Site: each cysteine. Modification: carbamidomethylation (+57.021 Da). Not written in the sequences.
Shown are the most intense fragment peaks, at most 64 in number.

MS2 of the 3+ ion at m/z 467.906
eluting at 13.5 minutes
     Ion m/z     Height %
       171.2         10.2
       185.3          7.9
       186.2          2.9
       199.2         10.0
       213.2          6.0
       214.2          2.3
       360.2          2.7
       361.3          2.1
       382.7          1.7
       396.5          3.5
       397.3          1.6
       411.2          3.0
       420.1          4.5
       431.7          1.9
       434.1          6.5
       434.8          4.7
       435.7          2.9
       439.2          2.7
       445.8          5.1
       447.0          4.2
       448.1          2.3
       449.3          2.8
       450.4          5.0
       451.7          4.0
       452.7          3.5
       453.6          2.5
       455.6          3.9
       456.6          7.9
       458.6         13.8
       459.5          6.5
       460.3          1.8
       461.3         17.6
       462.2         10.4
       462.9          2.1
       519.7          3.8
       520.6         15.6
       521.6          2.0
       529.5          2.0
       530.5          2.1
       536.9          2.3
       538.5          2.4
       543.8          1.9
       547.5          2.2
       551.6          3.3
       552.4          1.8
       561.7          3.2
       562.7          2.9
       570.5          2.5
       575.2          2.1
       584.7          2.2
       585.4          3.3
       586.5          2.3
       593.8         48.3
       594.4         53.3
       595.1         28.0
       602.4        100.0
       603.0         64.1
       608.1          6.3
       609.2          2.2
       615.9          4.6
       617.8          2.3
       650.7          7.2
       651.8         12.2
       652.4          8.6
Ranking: {"VVGAHSLEEM(+15.99)VSK": "90%"}
PTMs: oxidation on M10 | Calculated mass: 1400.6970 Da | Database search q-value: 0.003 | Observed mass: 1400.696 Da | Residues whose order the peaks leave open: G3-K13
Peak assignments: y11²⁺ at 602.4, y12²⁺ at 651.8, a2 at 171.2, b2 at 199.2

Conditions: Taxonomy: Equus caballus. Digestion enzyme: trypsin. The measurements were made on Orbitrap Fusion. The fragment scans are low resolution (about ±0.5 m/z).